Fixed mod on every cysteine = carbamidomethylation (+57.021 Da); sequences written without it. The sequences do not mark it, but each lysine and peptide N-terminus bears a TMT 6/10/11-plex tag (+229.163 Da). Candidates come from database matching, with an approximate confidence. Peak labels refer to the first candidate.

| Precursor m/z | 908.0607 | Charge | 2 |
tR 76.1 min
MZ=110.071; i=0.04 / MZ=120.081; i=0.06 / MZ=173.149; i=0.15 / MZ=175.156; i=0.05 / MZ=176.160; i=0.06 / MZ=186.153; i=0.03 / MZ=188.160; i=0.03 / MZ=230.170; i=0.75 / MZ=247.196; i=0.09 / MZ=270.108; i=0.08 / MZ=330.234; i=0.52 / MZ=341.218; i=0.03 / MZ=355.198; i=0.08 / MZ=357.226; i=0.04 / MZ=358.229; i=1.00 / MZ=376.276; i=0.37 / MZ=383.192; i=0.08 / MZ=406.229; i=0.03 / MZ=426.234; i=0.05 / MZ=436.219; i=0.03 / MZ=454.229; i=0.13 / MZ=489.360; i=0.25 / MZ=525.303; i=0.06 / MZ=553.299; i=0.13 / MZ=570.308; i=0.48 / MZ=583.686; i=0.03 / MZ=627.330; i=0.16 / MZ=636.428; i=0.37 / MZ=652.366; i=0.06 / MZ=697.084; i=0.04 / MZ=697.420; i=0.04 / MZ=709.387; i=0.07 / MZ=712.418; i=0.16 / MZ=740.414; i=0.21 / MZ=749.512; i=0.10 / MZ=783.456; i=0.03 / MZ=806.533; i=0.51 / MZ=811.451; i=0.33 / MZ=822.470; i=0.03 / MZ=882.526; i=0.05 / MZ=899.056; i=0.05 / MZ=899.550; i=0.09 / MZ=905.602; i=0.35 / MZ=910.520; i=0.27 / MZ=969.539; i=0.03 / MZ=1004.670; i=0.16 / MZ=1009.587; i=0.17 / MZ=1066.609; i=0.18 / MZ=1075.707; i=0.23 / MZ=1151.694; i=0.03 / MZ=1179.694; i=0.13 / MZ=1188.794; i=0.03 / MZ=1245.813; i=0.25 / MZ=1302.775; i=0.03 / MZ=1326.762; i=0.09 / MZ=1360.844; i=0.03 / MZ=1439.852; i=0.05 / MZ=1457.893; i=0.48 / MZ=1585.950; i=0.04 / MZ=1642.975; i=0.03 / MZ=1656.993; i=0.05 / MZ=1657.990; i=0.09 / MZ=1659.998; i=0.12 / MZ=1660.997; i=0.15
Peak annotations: b1+ at 358.229 | whole tag at 230.170 | a1+ at 330.234 | y5+ at 806.533 | b3+ at 570.308 | y12+ at 1457.893 | y3+ at 636.428 | y1+ at 376.276 | y6+ at 905.602 | b6+ at 811.451 | b7+ at 910.520 | y10+ at 1245.813 | y2+ at 489.360 | y8+ at 1075.707 | b5+ at 740.414 | b9+ at 1066.609 | b8+ at 1009.587 | y7+ at 1004.670 | b4+ at 627.330 | a5+ at 712.418 | internal PDGIA at 454.229 | internal PDGIAV at 553.299 | b10+ at 1179.694 | y4+ at 749.512 | b11+ at 1326.762 | prec-NH3++ at 899.550 | internal PDG at 270.108 | internal PDGI at 383.192 | imm. F at 120.081 | b12+ at 1439.852 | a7+ at 882.526 | prec-H2O++ at 899.056 | a6+ at 783.456 | a10+ at 1151.694 | y11+ at 1360.844 | y9+ at 1188.794 | internal GIAV at 341.218
Candidates, best first:
1. QPDGIAVVGIFLK, very high, 99%
Mods: only the fixed ones
Elemental formula: C80[13C]8H145N17[15N]2O21
Calculated monoisotopic mass: 1814.1072 Da
Precursor mass error: -0.2 ppm
Cleavages seen: 12 of 12
From protein: Carbonic anhydrase 3 (Ca3, P16015)
Organism: Mus musculus
Observed mass: 1814.107 Da
Residues the ladder does not order: none

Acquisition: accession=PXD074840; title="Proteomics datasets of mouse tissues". In terms of species, the sample is from Mus musculus. Tissue-resolved proteome and N-glycoproteome atlas of adult male and female C57BL/6N mice across many tissues. Each tissue was analysed as a TMT 11-plex set of five males and five females plus a pooled reference. Recorded for this sample: strain: C57BL/6N; sex: male and female mixed in TMT set. The digest was prepared with trypsin. The spectra come from Orbitrap Exploris 240, and fragmentation was by HCD.